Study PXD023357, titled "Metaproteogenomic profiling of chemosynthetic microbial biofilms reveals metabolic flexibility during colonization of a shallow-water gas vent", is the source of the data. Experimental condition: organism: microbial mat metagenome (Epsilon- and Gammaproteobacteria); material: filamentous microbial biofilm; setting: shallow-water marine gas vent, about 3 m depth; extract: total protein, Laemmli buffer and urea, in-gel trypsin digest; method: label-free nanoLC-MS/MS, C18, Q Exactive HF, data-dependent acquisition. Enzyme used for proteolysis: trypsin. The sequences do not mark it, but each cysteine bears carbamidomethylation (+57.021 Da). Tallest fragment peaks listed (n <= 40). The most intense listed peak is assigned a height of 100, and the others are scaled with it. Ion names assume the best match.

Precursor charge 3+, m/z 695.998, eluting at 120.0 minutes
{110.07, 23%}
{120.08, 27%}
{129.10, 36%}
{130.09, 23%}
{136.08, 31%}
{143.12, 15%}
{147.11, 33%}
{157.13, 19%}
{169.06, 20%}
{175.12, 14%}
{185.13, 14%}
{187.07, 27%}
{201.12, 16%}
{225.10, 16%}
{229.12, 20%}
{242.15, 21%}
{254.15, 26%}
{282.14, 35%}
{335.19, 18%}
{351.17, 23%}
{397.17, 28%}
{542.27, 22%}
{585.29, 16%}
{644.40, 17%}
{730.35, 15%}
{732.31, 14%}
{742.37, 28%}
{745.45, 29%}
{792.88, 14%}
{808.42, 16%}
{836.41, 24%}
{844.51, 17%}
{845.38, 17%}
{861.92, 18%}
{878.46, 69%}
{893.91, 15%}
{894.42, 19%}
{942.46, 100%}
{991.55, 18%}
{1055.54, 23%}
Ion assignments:
* 147.11 = y1 +K
* 335.19 = y3 +ST
* 585.29 = y5 +SY
* 942.46 = y8 +PIM[+15.9949]
* 1055.54 = y9 +L
* 742.37 = y13 2+
* 792.88 = y14 2+ +T
* 836.41 = y15 2+ +S
* 893.91 = y16 2+ +D
* 187.07 = b2 +EG
* 129.10 = y1-H2O
* 130.09 = y1-NH3
* 878.46 = y8-CH4SO
* 991.55 = y9-CH4SO
* 861.92 = y16-CH4SO 2+
* 169.06 = b2-H2O
* 282.14 = b3-H2O
* 397.17 = b4-H2O
* 201.12 = internal-LD-CO
* 225.10 = internal-SH
* 229.12 = internal-LD
* 110.07 = immonium H
* 120.08 = immonium F
* 136.08 = immonium Y
* 894.42 = y16 2+ iso1
Hits:
- EGLDSTGFSHLPIM[+15.9949]SYSTK, 0.99
PTMs: oxidation on M14 | Molecular formula: C91H140N22O32S | Monoisotopic mass: 2084.9725 Da | Explained intensity: 71% | Bonds covered: 10 of 18 | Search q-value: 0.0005